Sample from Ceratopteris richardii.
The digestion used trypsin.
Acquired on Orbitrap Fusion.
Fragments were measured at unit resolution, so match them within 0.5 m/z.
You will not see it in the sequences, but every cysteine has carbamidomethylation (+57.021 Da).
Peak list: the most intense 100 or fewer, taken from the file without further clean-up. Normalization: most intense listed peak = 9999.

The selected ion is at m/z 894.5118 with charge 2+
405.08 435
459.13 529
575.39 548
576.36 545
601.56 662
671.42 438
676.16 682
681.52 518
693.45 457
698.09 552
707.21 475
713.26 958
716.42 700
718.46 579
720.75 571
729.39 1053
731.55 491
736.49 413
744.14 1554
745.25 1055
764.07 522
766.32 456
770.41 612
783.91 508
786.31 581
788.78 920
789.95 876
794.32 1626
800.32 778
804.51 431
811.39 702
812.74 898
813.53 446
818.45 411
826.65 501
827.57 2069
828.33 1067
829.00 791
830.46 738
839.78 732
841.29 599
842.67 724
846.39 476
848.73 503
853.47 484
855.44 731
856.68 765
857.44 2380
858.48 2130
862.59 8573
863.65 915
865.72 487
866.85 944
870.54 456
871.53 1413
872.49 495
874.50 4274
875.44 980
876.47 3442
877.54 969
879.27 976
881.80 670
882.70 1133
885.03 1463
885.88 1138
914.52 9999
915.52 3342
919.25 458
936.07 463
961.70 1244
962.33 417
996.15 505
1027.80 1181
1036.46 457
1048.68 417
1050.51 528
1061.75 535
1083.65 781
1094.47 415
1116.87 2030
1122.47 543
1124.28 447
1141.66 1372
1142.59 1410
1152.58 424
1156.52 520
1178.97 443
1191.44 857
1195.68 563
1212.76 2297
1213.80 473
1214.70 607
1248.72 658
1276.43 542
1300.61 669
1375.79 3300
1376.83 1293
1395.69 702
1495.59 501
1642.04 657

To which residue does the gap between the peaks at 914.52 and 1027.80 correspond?
The two peaks differ by 113.28; this matches leucine or isoleucine (L/I), residue mass 113.08.

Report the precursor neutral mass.
The calculation (m/z − 1.00728) × 2 returns 1787.009 Da.

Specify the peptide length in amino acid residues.
It contains 16 residues.

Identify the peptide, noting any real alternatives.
{"VSLIYANISPEDILLK": "99%"}

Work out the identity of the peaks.
b5: 576.36
y5: 601.56
y7: 827.57
b8-NH3: 857.44
b8: 874.50
b8 isotope: 875.44
y8: 914.52
y8 isotope: 915.52
b9: 961.70
y9: 1027.80
y10: 1141.66
y11-NH3: 1195.68
y11: 1212.76
y11 isotope: 1213.80
y12: 1375.79
y12 isotope: 1376.83
b15: 1642.04

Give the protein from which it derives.
NADH-cytochrome b5 reductase (KP509_30G022700, A0A8T2R0T0), residues 228 to 243.

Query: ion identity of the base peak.
The ion y8 gives the peak at m/z 914.52; it corresponds to the last 8 residues (SPEDILLK), charge 1+.

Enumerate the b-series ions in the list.
b5, b8, b9 and b15.

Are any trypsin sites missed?
No, none.